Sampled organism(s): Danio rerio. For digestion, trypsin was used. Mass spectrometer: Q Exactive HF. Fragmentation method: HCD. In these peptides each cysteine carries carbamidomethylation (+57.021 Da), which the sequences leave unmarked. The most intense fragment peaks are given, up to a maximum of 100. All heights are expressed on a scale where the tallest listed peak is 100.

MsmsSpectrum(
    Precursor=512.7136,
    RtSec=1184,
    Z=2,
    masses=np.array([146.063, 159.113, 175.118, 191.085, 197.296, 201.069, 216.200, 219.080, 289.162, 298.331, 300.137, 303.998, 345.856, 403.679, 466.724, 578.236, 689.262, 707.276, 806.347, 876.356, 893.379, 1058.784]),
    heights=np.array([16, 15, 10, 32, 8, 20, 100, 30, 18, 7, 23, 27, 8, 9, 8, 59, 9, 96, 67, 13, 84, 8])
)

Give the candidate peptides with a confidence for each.
1. MSVECENR (prob. 99%)

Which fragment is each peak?
707.276 = y5, 893.379 = y7, 806.347 = y6, 578.236 = y4, 191.085 = a2, 219.080 = b2, 300.137 = b3-H2O, 201.069 = b2-H2O, 289.162 = y2, 876.356 = y7-NH3, 175.118 = y1, 403.679 = y6++, 689.262 = y5-H2O